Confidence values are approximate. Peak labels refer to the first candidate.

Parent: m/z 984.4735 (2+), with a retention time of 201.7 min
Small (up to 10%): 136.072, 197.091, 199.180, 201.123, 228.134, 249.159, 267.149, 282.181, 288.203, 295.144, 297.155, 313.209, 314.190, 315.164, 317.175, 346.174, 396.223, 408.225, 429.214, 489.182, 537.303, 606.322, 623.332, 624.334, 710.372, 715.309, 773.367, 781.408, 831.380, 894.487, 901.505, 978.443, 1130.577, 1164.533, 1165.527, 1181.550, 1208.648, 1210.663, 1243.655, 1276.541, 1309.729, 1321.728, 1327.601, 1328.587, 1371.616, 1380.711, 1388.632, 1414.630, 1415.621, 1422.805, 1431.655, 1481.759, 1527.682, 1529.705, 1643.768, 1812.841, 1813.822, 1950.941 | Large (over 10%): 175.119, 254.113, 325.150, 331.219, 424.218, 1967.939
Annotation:
175.119,y1
197.091,b2
201.123,int(IS)
228.134,int(GAV)
254.113,b3
297.155,a4
313.209,y2-H2O
314.190,y2-NH3
325.150,b4
331.219,y2
396.223,a5
424.218,b5
537.303,b6
606.322,b7-H2O
624.334,b7
831.380,y6-NH3
978.443,y7-NH3
1164.533,y8-NH3
1165.527,y8-NH3 M+1
1181.550,y8
1414.630,y10-NH3
1415.621,y10-NH3 M+1
1431.655,y10
1967.939,parent
Sequence: VN[Ammonia-loss]GAVISYWFC[Carbamidomethyl]ELDRR
P(correct): 0.75
Competing matches: another sequence or form, probability 0.25
Precursor neutral mass: 1966.932 Da

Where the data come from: The material is from Schistosoma mansoni. The sample: material: male head; time: adult, 45 days after mouse infection; sex: male. Peptides were produced with trypsin as the protease.